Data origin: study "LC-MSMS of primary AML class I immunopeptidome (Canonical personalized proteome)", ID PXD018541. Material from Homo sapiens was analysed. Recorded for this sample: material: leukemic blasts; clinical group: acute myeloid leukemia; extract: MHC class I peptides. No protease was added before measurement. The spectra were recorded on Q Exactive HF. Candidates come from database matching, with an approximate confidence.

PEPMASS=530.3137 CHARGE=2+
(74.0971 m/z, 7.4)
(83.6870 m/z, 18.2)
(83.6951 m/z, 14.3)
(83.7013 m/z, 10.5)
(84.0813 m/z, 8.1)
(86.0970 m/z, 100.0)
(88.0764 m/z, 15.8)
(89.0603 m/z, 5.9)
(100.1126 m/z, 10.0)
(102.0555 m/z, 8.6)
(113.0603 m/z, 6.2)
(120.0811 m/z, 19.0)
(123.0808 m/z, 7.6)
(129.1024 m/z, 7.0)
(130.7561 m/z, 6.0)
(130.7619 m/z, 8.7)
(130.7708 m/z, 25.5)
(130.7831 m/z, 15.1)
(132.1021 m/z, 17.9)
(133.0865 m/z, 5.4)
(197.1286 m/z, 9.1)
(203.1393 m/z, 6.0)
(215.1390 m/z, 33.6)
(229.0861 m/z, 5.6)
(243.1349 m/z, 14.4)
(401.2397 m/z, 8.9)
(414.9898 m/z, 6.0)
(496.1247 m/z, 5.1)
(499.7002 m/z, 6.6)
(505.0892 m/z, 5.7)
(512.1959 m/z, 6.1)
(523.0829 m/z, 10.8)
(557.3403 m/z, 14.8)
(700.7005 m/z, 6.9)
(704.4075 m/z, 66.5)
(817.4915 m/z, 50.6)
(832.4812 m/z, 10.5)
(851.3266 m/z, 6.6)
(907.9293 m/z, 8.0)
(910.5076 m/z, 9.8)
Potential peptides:
- ELLFRPTAL 99%
Calculated mass: 1058.6124 Da; Explained intensity: 58%; Protein match: MORC family CW-type zinc finger protein 3 (MORC3, Q14149); Residues: 488-496; Order not fixed by the main ion series: E1-L2, P6-T7
Marked peaks: 86.10 [Imm-L/I]; 102.06 [a(1)]; 120.08 [Imm-F]; 132.10 [y(1)]; 203.14 [y(2)]; 215.14 [a(2)]; 243.13 [b(2)]; 401.24 [y(4)]; 557.34 [y(5)]; 704.41 [y(6)]; 817.49 [y(7)]; 910.51 [b(8)-H2O]